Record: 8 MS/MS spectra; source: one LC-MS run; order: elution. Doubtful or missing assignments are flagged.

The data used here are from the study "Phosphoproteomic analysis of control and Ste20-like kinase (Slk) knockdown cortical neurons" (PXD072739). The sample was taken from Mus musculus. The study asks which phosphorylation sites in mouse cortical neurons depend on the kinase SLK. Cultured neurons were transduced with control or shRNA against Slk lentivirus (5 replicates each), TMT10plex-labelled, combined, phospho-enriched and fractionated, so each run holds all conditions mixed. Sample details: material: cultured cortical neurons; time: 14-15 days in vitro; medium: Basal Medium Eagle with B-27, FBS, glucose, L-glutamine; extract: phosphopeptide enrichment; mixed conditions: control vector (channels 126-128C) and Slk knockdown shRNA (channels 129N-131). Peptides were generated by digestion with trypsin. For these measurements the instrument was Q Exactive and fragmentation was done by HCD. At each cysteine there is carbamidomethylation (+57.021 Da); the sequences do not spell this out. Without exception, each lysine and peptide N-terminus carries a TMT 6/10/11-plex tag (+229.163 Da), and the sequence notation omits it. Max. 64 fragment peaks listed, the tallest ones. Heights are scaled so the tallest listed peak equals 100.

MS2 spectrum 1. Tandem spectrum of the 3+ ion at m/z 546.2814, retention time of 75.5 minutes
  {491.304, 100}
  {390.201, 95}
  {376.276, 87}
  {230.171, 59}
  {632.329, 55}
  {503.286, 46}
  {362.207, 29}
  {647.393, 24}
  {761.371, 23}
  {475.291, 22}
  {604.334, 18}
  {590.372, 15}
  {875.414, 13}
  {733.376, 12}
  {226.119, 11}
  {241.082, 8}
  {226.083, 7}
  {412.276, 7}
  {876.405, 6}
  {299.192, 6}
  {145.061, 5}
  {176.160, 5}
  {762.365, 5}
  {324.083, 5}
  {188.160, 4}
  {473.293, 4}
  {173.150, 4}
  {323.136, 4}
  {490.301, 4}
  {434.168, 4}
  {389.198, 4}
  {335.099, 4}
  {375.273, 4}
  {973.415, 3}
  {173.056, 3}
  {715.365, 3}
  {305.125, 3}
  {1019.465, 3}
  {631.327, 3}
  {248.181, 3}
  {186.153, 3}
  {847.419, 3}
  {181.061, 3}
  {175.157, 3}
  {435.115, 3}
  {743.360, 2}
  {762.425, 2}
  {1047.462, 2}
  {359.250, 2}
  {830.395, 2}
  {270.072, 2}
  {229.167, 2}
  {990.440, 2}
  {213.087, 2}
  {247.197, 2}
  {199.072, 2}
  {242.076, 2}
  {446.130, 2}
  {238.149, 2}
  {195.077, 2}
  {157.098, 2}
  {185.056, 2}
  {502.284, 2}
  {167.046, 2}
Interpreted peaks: 145.061 is internal N[+0.9840]G-CO, 157.098 is internal GV, 173.056 is internal N[+0.9840]G, 230.171 is cleaved tag, 359.250 is y1-NH3, 362.207 is a1, 376.276 is y1, 390.201 is b1, 473.293 is y2-H2O, 475.291 is a2, 491.304 is y2, 503.286 is b2, 590.372 is y3, 604.334 is a3, 632.329 is b3, 647.393 is y4, 733.376 is a4, 743.360 is b4-H2O, 761.371 is b4, 762.425 is y5, 847.419 is a5, 875.414 is b5, 973.415 is b6-NH3, 990.440 is b6, 1019.465 is a7, 1047.462 is b7
Candidates, best first: {"CLEENN[+0.9840]GVDK": "90%", "CIEENN[+0.9840]GVDK": "5%"}
These differ only by I and L, which have the same mass.
PTMs: deamidation on N6
Calculated mass: 1635.8180 Da
Bond coverage: 9 of 9
Order not fixed by the main ion series: none

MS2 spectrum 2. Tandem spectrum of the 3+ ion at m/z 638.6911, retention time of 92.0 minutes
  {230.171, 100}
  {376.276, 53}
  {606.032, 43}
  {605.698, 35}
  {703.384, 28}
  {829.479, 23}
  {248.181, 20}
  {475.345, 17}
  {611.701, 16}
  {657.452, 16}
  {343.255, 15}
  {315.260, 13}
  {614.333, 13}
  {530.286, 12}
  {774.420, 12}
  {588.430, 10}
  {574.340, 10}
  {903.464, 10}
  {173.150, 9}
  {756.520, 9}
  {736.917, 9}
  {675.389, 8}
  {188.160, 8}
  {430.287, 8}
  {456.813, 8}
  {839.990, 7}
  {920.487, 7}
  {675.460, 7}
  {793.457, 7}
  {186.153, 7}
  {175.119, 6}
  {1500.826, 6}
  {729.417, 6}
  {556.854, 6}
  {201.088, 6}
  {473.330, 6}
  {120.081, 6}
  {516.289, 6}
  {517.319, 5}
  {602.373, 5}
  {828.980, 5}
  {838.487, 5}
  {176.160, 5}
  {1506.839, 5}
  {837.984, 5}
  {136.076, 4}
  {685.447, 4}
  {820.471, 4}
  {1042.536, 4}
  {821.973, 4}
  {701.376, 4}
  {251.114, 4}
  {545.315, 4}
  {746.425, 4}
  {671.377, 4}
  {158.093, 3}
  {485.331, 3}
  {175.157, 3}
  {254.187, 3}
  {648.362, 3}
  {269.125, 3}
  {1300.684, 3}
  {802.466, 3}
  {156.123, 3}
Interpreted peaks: 201.088 is internal Q[+0.9840]A, 230.171 is cleaved tag, 315.260 is a1, 343.255 is b1, 376.276 is y1, 430.287 is b2, 456.813 is y6-H3PO4^2+, 475.345 is y2, 517.319 is b3, 530.286 is b8^2+, 556.854 is y8-H3PO4^2+, 574.340 is b4, 588.430 is y3, 605.698 is precursor-H3PO4^3+, 606.032 is precursor-H3PO4^3+ 13C, 614.333 is b10-H3PO4^2+, 657.452 is y4-H3PO4, 675.389 is a5, 703.384 is b5, 736.917 is y12-H3PO4^2+, 746.425 is a6, 756.520 is y5-H3PO4, 774.420 is b6, 903.464 is b7, 1042.536 is b8-NH3
Candidates, best first: {"LSSGQ[+0.9840]AERVS[+79.9663]LVK via the M+1 peak": "90%"}
PTMs: deamidation on Q5 and phosphorylation on S10
Calculated mass: 1912.0436 Da
Bond coverage: 11 of 12
Species: Mus musculus
Order not fixed by the main ion series: V9-S10

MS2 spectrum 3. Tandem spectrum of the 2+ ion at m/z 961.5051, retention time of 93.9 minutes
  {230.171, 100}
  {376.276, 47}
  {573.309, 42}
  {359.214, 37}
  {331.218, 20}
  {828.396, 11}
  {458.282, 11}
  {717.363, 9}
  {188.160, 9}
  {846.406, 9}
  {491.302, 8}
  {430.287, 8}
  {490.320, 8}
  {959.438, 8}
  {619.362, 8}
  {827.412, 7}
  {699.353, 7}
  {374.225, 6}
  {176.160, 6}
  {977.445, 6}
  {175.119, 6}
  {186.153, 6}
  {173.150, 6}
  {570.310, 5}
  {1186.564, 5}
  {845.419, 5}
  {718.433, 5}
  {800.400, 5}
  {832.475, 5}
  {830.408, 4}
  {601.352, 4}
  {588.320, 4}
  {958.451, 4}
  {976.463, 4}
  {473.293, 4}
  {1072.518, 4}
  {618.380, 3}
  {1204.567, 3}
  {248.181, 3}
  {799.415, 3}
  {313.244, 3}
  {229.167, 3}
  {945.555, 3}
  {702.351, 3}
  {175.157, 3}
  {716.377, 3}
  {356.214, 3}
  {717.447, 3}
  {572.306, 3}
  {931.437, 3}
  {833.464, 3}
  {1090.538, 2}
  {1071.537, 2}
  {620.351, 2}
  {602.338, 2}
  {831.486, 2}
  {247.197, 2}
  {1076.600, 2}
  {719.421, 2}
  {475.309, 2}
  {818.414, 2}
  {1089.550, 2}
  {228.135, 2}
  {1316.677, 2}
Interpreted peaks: 228.135 is internal LN, 230.171 is cleaved tag, 331.218 is a1, 359.214 is b1, 376.276 is y1, 430.287 is a2, 458.282 is b2, 473.293 is y2-H2O, 491.302 is y2, 573.309 is b3, 601.352 is y3-H2O, 602.338 is y3-NH3, 619.362 is y3, 702.351 is b4, 718.433 is y4, 830.408 is b5, 832.475 is y5, 945.555 is y6, 959.438 is b6-H2O, 977.445 is b6, 1072.518 is b7-H2O, 1090.538 is b7, 1186.564 is b8-H2O, 1204.567 is b8
Candidates, best first: {"EVDEQM[+15.9949]LNVQN[+0.9840]K": "65%", "EVDEQM[+15.9949]LNVQ[+0.9840]NK": "35%"}
Too few site-determining ions to place the modification firmly.

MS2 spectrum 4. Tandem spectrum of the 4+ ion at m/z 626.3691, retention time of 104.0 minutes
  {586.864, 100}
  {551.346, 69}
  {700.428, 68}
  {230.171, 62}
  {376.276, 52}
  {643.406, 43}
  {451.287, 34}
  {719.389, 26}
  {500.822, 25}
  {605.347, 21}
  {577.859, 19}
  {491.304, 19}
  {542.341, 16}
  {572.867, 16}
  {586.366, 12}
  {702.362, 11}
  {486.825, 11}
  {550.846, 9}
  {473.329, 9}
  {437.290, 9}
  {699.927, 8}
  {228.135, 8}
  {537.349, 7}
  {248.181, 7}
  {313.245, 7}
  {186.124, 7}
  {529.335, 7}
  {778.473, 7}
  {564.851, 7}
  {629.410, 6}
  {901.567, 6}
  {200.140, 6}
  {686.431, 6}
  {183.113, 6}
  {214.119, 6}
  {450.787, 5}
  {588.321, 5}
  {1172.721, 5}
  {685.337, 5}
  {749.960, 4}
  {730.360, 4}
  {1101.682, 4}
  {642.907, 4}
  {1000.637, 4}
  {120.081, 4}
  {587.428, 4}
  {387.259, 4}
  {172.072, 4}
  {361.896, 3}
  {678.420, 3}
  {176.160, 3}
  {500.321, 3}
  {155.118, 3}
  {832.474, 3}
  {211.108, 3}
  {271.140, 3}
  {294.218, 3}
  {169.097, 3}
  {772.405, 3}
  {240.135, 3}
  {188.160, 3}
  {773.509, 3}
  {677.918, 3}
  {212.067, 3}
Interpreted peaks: 172.072 is internal GN, 186.124 is internal NV-CO, 200.140 is internal QV-CO, 214.119 is internal NV, 228.135 is internal QV, 230.171 is cleaved tag, 271.140 is internal NVG, 294.218 is b1^2+, 376.276 is y1, 387.259 is b2^2+, 451.287 is b3^2+, 491.304 is y2, 500.822 is b4^2+, 542.341 is b5-H2O^2+, 551.346 is b5^2+, 577.859 is b6-H2O^2+, 586.864 is b6^2+, 587.428 is b1, 588.321 is y3-NH3, 605.347 is y3, 643.406 is b7^2+, 700.428 is b8^2+, 702.362 is y4-NH3, 719.389 is y4, 749.960 is b9^2+, 773.509 is b2, 778.473 is b10^2+, 832.474 is y5, 901.567 is b3, 1000.637 is b4, 1101.682 is b5, 1172.721 is b6
Candidates, best first: {"KWQVTAINVGNINNDK via the M+1 peak": "98%"}
PTMs: only the fixed ones
Calculated mass: 2500.4370 Da
Bond coverage: 15 of 15
Species: Mus musculus
Order not fixed by the main ion series: none

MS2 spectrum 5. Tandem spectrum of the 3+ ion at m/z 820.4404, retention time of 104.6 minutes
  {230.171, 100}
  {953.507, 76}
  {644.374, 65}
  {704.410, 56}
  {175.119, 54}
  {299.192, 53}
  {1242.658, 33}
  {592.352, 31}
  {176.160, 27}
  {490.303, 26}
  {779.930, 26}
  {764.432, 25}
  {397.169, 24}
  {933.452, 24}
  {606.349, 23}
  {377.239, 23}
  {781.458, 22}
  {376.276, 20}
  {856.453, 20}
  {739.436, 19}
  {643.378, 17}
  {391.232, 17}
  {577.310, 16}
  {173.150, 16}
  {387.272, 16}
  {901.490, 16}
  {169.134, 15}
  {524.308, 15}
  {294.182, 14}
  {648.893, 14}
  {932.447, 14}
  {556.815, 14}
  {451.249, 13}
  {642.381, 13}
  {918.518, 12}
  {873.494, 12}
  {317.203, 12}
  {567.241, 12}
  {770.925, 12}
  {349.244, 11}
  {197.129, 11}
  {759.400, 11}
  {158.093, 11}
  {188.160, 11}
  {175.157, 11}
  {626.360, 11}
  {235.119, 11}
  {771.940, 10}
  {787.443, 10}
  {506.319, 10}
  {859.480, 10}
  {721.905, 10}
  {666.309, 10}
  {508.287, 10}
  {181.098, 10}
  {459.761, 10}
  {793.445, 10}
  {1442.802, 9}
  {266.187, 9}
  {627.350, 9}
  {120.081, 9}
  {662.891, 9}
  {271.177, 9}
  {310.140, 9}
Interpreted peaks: 120.081 is imm. F, 158.093 is y1-NH3, 169.134 is internal PV-CO, 175.119 is y1, 197.129 is internal PV, 230.171 is cleaved tag, 235.119 is internal HP, 271.177 is y2-NH3, 294.182 is internal PPV, 310.140 is internal PPD, 349.244 is a1, 377.239 is b1, 387.272 is y3, 391.232 is b4^2+, 451.249 is b5-NH3^2+, 459.761 is b5^2+, 508.287 is b6^2+, 524.308 is b2, 556.815 is b7^2+, 567.241 is internal PPDQE, 606.349 is b8^2+, 626.360 is y5-H2O, 627.350 is y5-NH3, 644.374 is y5, 662.891 is b9^2+, 666.309 is internal PPDQEV, 704.410 is b10-H3PO4^2+, 721.905 is y13-H3PO4^2+, 759.400 is y6, 764.432 is b4-NH3, 781.458 is b4, 787.443 is precursor-H3PO4^3+, 856.453 is y7, 901.490 is b5-NH3, 918.518 is b5, 953.507 is y8, 1442.802 is y13-H3PO4
Candidates, best first: {"FFTRHPPVLT[+79.9663]PPDQEVIR via the M+1 peak": "99%"}
PTMs: phosphorylation on T10
Calculated mass: 2457.2773 Da
Bond coverage: 14 of 17
Species: Mus musculus
Order not fixed by the main ion series: T3-R4, Q14-E15, V16-I17

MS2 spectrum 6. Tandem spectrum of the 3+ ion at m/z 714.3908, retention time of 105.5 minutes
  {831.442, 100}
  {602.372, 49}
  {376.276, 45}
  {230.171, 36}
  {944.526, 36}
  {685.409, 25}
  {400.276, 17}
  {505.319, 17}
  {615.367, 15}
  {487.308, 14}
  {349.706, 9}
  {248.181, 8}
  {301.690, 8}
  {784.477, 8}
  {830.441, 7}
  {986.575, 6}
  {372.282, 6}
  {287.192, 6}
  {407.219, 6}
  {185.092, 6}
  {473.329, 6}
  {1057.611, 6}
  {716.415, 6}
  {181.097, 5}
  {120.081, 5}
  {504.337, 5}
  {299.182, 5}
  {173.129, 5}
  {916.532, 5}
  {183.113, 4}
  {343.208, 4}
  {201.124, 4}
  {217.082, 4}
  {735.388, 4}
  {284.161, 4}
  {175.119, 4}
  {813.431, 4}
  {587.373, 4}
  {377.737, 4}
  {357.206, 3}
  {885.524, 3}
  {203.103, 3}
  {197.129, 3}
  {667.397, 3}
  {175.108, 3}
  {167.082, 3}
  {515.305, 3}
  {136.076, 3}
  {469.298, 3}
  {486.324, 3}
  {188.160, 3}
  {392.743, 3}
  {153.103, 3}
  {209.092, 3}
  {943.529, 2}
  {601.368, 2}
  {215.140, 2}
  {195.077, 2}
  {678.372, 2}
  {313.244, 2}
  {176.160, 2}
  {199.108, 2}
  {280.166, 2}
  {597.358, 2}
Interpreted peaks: 173.129 is internal IS-CO, 181.097 is internal TP-H2O, 183.113 is internal IS-H2O, 199.108 is internal TP, 201.124 is internal IS, 217.082 is internal TN[+0.9840], 230.171 is cleaved tag, 287.192 is b1, 301.690 is y3^2+, 343.208 is y4-H2O^2+, 372.282 is a2, 376.276 is y1, 392.743 is y5-H2O^2+, 400.276 is b2, 469.298 is b3-H2O, 487.308 is b3, 505.319 is y2, 587.373 is a4, 597.358 is b4-H2O, 602.372 is y3, 615.367 is b4, 685.409 is y4-H2O, 716.415 is b5, 784.477 is y5-H2O, 813.431 is b6-H2O, 831.442 is b6, 885.524 is y6-H2O, 916.532 is a7, 944.526 is b7, 986.575 is y7-H3PO4, 1057.611 is b8
Candidates, best first: {"GISQTN[+0.9840]LIT[+79.9663]TVTPEK": "90%"}
PTMs: deamidation on N6 and phosphorylation on T9
Calculated mass: 2140.1434 Da
Bond coverage: 11 of 14
Order not fixed by the main ion series: T9-T12

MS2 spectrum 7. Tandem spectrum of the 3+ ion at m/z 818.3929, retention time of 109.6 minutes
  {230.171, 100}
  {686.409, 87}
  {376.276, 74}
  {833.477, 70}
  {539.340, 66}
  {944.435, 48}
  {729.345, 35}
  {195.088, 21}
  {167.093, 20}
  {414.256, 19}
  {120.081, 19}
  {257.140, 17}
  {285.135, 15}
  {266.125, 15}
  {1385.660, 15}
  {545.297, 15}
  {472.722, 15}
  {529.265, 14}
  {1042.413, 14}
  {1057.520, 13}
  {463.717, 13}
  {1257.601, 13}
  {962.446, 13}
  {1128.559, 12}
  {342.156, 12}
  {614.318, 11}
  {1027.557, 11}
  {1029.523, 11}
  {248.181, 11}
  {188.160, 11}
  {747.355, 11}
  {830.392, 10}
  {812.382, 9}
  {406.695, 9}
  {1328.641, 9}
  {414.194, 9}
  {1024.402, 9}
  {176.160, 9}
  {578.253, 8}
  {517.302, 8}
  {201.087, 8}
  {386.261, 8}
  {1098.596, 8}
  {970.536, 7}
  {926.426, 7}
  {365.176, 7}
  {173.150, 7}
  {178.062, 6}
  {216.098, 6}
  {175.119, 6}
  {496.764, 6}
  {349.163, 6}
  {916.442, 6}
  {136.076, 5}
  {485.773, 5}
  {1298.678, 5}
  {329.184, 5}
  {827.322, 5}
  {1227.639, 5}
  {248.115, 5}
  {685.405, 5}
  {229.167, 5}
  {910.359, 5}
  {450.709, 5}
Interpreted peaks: 120.081 is imm. F, 136.076 is imm. Y, 167.093 is internal GH-CO, 195.088 is internal GH, 201.087 is internal AE, 216.098 is internal TN, 230.171 is cleaved tag, 257.140 is internal HF-CO, 266.125 is internal AGH, 285.135 is internal HF, 329.184 is internal TNL, 342.156 is internal GHF, 376.276 is y1, 386.261 is a2, 414.256 is b2, 485.773 is y5^2+, 517.302 is a3, 539.340 is y2, 545.297 is b3, 614.318 is y8^2+, 686.409 is y3, 729.345 is b5-H3PO4, 812.382 is precursor-H2O^3+, 827.322 is b5, 830.392 is b6-H3PO4, 833.477 is y4, 910.359 is b6-H2O, 944.435 is b7-H3PO4, 970.536 is y5, 1024.402 is b7-H2O, 1027.557 is y6, 1042.413 is b7, 1057.520 is b8-H3PO4, 1098.596 is y7, 1128.559 is b9-H3PO4, 1227.639 is y8, 1257.601 is b10-H3PO4, 1298.678 is y9, 1328.641 is b11-H3PO4, 1385.660 is b12-H3PO4
Candidates, best first: {"PSMS[+79.9663]DTNLAEAGHFFYK": "98%"}
PTMs: phosphorylation on S4
Calculated mass: 2452.1540 Da
Bond coverage: 13 of 16
Species: Mus musculus
Order not fixed by the main ion series: P1-S2, S4-D5, T6-N7

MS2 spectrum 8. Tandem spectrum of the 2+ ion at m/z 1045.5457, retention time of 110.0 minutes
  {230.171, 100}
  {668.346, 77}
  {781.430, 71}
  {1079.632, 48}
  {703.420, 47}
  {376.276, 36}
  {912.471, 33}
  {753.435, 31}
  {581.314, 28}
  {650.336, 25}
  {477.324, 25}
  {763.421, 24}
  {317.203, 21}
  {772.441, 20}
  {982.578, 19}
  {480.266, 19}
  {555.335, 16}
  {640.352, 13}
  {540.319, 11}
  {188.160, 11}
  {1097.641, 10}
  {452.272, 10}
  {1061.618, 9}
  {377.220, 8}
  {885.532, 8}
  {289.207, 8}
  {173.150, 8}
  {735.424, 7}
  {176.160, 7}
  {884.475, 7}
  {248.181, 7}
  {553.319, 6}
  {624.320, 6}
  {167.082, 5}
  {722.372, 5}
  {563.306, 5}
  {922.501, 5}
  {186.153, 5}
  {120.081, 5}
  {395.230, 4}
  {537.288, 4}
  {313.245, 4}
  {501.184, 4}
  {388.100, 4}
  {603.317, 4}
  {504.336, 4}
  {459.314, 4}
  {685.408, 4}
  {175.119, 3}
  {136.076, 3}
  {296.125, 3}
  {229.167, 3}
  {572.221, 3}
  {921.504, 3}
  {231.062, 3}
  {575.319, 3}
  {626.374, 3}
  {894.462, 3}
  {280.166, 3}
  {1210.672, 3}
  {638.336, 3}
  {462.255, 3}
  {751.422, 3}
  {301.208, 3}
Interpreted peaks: 136.076 is imm. Y, 230.171 is cleaved tag, 289.207 is a1, 317.203 is b1, 376.276 is y1, 452.272 is a2, 459.314 is y2-H2O, 462.255 is b2-H2O, 477.324 is y2, 480.266 is b2, 540.319 is y8-H3PO4^2+, 553.319 is a3, 563.306 is b3-H2O, 581.314 is b3, 640.352 is a4, 650.336 is b4-H2O, 668.346 is b4, 685.408 is y4-H2O, 703.420 is y4, 753.435 is a5, 763.421 is b5-H2O, 772.441 is y5-H3PO4, 781.430 is b5, 884.475 is a6, 885.532 is y6-H3PO4, 894.462 is b6-H2O, 912.471 is b6, 982.578 is y7-H3PO4, 1079.632 is y8-H3PO4, 1210.672 is y9-H3PO4
Candidates, best first: {"SYTSLMPPLS[+79.9663]PQ[+0.9840]TK via the M+1 peak": "90%"}
PTMs: phosphorylation on S10 and deamidation on Q12
Calculated mass: 2088.0620 Da
Bond coverage: 9 of 13
Species: Mus musculus
Order not fixed by the main ion series: P7-S10, P11-Q12